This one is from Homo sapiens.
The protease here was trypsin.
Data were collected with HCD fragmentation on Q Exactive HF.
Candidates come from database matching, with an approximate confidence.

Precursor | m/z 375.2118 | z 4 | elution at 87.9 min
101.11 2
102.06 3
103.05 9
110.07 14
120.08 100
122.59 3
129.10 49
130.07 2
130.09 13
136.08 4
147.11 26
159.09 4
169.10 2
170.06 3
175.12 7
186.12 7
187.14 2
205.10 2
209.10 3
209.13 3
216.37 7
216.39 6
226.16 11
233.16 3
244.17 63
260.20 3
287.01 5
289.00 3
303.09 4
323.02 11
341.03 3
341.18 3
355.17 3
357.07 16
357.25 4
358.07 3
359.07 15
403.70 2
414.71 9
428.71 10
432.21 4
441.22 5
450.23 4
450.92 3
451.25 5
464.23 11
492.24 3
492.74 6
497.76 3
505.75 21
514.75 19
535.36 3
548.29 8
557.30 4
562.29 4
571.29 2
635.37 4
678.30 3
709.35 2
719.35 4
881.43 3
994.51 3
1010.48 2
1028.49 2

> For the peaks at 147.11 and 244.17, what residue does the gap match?
Gap 97.06: proline (P), residue mass 97.05.

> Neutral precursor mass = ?
By the relation M = (m/z − 1.00728) × 4, M is 1496.818 Da.

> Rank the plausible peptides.
FGKEWAHATIIPK 99%

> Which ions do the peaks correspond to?
Imm-K = 101.11, Imm-E = 102.06, Imm-H = 110.07, Imm-F = 120.08, y(2)++ = 122.59, y(1)-H2O+ = 129.10, y(1)-NH3+ = 130.09, y(1)+ = 147.11, Imm-W = 159.09, int. GK = 186.12, b(2)+ = 205.10, int. AH = 209.10, y(2)-H2O+ = 226.16, y(2)+ = 244.17, y(3)+ = 357.25, b(7)++ = 428.71, y(12)+++ = 450.92, b(8)++ = 464.23, b(9)-H2O++ = 505.75, b(9)++ = 514.75, b(10)-H2O++ = 562.29, b(10)++ = 571.29, b(6)+ = 719.35, b(9)-H2O+ = 1010.48, b(9)+ = 1028.49